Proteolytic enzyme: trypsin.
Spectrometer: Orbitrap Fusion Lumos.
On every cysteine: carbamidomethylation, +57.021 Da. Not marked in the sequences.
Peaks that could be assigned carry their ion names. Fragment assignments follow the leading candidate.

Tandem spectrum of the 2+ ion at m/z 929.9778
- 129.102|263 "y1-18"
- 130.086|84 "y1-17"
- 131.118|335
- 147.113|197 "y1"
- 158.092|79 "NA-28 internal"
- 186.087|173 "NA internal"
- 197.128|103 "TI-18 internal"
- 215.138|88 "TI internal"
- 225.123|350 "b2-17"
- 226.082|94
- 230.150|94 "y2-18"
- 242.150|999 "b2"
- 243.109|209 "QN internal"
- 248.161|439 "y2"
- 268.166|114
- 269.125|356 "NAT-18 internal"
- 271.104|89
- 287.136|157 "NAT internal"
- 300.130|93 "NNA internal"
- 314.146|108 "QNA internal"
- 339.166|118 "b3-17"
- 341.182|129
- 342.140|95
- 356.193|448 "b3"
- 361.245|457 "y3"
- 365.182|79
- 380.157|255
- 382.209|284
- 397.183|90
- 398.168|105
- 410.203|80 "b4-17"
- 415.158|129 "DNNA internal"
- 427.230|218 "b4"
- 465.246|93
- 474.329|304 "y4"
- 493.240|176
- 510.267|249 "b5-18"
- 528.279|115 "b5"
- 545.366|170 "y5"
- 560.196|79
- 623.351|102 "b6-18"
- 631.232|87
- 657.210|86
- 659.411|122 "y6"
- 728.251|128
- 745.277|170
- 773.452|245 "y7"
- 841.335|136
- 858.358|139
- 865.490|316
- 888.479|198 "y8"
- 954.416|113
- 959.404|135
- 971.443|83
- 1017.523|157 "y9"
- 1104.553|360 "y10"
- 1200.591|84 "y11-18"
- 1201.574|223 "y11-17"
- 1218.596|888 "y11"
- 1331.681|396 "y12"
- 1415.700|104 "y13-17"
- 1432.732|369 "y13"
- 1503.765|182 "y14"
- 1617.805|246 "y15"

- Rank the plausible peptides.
  LQNATINSEDNNAILTK (0.99)

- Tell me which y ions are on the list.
  y1, y2, y3, y4, y5, y6, y7, y8, y9, y10, y11, y12, y13, y14 and y15.

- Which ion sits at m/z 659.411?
  m/z 659.411 is due to y6, that is, the last 6 residues (NAILTK), charge 1+.